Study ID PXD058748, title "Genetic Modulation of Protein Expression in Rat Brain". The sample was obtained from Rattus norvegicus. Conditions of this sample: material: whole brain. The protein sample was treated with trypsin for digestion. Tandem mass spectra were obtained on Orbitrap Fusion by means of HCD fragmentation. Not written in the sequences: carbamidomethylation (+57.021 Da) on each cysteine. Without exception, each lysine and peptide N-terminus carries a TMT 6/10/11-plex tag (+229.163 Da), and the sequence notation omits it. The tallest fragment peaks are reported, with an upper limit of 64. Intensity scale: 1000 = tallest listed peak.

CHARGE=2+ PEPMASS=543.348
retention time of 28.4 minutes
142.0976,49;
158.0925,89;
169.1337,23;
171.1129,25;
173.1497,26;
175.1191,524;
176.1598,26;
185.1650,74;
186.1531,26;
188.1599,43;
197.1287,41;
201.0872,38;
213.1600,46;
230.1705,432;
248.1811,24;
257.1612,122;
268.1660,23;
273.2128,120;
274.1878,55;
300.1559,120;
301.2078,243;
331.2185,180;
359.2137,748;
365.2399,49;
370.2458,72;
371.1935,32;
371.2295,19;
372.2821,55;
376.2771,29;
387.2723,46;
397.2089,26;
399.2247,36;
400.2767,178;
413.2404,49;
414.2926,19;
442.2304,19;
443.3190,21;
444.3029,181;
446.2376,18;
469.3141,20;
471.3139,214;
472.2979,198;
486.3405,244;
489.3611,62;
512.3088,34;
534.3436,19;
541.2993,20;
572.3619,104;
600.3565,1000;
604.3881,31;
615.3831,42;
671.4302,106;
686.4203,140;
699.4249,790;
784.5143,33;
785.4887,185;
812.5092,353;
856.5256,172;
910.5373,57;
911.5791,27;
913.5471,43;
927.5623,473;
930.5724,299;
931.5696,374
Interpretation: AVAEVLVR [0.99]
Mods: only the fixed ones; Theoretical neutral mass: 1084.6807 Da; Bonds covered: 7 of 7; Source protein: Endophilin-A2 (Sh3gl1, O35964); Observed mass: 1084.681 Da; Residues the ladder does not order: none
Peak labels:
- y1+, 175.1191
- y2+, 274.1878
- y3+, 387.2723
- y4+, 486.3405
- y5+, 615.3831
- y6+, 686.4203
- y7+, 785.4887
- b1+, 301.2078
- b2+, 400.2767
- b3+, 471.3139
- b4+, 600.3565
- b5+, 699.4249
- b6+, 812.5092
- b7+, 911.5791
- y1-NH3+, 158.0925
- y2-NH3+, 257.1612
- y3-NH3+, 370.2458
- y4-NH3+, 469.3141
- a1+, 273.2128
- a2+, 372.2821
- a3+, 443.3190
- a4+, 572.3619
- a5+, 671.4302
- a6+, 784.5143
- precursor-H2O++, 534.3436
- int(VA), 171.1129
- int(VL-CO), 185.1650
- int(AE), 201.0872
- int(VL), 213.1600
- int(VAE), 300.1559
- int(VAEV), 399.2247
- int(AEVL), 413.2404
- whole tag, 230.1705